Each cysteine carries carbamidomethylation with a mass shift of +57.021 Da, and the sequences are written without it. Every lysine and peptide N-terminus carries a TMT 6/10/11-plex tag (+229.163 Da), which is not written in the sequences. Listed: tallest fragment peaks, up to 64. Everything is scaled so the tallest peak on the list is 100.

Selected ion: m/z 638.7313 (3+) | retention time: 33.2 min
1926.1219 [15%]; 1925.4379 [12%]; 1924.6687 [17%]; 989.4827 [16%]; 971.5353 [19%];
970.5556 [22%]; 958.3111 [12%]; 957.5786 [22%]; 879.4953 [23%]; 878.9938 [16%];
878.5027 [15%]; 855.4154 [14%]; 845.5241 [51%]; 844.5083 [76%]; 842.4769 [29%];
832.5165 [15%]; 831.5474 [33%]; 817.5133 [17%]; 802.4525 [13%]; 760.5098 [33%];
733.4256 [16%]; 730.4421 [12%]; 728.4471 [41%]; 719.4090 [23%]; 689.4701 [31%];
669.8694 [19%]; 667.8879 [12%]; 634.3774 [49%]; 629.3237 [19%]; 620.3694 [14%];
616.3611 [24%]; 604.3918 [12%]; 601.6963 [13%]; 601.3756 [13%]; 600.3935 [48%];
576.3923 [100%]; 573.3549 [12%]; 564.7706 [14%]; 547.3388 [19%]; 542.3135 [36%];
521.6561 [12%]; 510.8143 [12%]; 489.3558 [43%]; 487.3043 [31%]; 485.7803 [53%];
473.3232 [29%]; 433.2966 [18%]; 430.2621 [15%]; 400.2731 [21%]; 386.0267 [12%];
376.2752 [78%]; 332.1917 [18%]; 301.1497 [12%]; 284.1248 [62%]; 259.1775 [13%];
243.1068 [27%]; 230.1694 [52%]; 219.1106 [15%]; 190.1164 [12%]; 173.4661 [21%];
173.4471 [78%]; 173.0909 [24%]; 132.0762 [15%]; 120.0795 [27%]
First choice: VASIQNQLAALSLK [0.99]
PTMs: only the fixed ones
Chemical formula: C80[13C]8H154N20[15N]2O24
Calculated monoisotopic mass: 1913.1715 Da
Explained intensity: 33%
Bonds covered: 12 of 13
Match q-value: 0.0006
Fragment annotation: 576.39 (y3), 376.28 (y1), 230.17 (cleaved tag), 600.39 (b4), 489.36 (y2), 728.45 (b5), 831.55 (y6), 760.51 (y5), 689.47 (y4), 487.30 (b3), 842.48 (b6), 970.56 (b7), 400.27 (b2)

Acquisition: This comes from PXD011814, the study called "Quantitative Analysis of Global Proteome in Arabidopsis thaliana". Taxon: Arabidopsis thaliana. Experimental condition: material: seedling. Proteins were digested with trypsin. Fragment spectra were generated by HCD and measured on Q Exactive.